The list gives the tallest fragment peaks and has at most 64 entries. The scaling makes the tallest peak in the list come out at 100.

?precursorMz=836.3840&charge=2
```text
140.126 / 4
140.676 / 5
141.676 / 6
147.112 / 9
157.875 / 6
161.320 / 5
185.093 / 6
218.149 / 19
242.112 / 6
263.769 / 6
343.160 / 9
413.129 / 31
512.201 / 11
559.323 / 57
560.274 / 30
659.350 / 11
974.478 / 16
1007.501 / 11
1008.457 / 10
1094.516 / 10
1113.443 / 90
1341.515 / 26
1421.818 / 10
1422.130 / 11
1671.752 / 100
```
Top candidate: [Gln->pyro-Glu]-QGDEVSVHYDPMIAK, 0.99
Mods: cyclisation to pyroglutamate on the N-terminus; Calculated mass: 1670.7610 Da; Mass error: -4.5 ppm; Bonds covered: 7 of 14; Stretches of unproven order: Q1-E4, S6-V7, H8-D10, P11-M12
Assigned peaks: 147.112 y1 | 218.149 y2 | 413.129 b4 | 512.201 b5 | 559.323 y5 | 974.478 y8 | 1113.443 b10 | 1341.515 b12

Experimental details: The sample was sourced from Homo sapiens. Cleavage enzyme: trypsin. Run on Q Exactive. The peak lists were processed by MaxQuant, which moves fragments of known charge to their 1+ m/z.